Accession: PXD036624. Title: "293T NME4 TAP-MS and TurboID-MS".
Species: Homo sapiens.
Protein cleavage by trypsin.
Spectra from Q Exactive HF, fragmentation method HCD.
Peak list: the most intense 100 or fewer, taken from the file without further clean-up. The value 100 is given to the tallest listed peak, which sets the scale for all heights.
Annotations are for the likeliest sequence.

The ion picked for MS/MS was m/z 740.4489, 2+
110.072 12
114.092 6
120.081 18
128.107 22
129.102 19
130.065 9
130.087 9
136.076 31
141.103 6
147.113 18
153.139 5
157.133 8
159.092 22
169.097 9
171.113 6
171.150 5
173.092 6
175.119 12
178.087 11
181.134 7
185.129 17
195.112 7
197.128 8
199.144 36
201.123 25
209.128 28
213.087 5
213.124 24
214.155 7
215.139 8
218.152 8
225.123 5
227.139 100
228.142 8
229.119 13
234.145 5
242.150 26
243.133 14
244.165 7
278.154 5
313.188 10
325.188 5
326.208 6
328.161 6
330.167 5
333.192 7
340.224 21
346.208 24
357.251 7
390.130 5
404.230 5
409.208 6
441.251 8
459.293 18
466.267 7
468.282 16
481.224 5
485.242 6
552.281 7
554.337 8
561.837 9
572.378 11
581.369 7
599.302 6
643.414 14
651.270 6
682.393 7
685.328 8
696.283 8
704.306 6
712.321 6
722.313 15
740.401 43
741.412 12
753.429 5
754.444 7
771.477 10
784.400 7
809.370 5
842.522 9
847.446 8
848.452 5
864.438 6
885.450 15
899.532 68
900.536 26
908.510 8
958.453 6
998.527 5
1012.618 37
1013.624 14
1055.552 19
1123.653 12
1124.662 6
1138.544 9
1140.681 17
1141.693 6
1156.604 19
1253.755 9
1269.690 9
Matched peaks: 147.113 y1; 218.152 y2; 346.208 y4; 459.293 y5; 572.378 y6; 643.414 y7; 771.477 y8; 899.532 y10; 1012.618 y11; 1140.681 y12; 1253.755 y13; 227.139 b2; 340.224 b3; 468.282 b4; 581.369 b5; 129.102 y1-H2O; 130.087 y1-NH3; 201.123 y2-NH3; 754.444 y8-NH3; 1123.653 y12-NH3; 209.128 b2-H2O; 128.107 a1; 199.144 a2; 157.133 internal AI-CO; 171.113 internal LG; 185.129 internal AI; 214.155 internal IQ-CO; 242.150 internal IQ; 313.188 internal AIQ; 328.161 internal GAQA; 228.142 b2 isotope; 900.536 y10 isotope; 1013.624 y11 isotope; 1124.662 y12-NH3 isotope; 1141.693 y12 isotope
Peptide call: [+42.0106]-LAIQLGAQALLGAAK
Conf.: 0.85
Chemical formula: C67H118N18O19
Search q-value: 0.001
Source protein: Pyrroline-5-carboxylate reductase 2 (PYCR2, Q96C36)
Protein positions: 201-215
Neutral mass: 1478.883 Da
Residues whose order the peaks leave open: L1-A2, G6-A7, G12-A13